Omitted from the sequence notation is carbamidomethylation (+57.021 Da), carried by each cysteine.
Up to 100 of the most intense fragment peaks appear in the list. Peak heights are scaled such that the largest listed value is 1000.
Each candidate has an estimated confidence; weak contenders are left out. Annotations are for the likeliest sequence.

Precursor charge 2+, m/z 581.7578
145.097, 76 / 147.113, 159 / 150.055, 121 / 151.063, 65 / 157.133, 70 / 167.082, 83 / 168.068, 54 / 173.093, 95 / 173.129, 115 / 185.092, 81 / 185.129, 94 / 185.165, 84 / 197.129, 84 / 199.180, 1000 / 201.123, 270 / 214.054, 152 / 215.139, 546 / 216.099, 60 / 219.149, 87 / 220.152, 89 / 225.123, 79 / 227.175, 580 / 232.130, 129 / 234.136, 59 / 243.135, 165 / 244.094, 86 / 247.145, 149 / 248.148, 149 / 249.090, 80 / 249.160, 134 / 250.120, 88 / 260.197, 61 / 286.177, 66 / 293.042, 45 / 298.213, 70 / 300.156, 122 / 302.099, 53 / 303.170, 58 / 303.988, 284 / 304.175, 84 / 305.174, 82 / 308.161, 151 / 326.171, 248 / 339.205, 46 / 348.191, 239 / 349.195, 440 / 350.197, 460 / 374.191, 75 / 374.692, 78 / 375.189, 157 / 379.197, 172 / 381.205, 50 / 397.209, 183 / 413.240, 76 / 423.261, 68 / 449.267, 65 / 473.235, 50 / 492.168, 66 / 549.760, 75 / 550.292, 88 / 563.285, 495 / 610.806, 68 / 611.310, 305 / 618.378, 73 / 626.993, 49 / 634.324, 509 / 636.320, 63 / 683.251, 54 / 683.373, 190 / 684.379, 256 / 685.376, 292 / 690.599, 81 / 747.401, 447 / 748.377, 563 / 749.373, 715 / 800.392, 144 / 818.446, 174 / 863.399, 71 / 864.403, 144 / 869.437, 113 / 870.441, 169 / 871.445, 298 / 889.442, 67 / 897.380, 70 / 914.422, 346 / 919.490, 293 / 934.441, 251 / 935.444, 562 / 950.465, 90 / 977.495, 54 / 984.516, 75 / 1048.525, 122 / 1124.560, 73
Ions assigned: y1 +K (147.113) | y2 +L (260.197) | y3 +Y (423.261) | y7 (914.422) | b2 +TM(+15.99) (249.090) | b2-CH4SO (185.092) | prec-CH4SO^2+ (549.760)
Candidate peptides:
- TM(+15.99)NDFDYLK, 90%
Precursor error: -0.2 ppm
Backbone bonds with an ion: 4 of 8
Order not shown by the fragments: T1-M2, N3-D6
Another precursor seems to contribute: EITALAPSTMK/2 at m/z 581.31, with b2 (243.135) | y5 (563.285) | y6 (634.324) | y8 (818.446) | y9 (919.490)

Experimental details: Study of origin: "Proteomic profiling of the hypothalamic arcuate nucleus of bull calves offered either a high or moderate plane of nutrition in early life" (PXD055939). Sample origin: Bos taurus. Recorded for this sample: material: hypothalamic arcuate nucleus. Digestion was done with trypsin. Instrument: Q Exactive HF; fragmentation: HCD.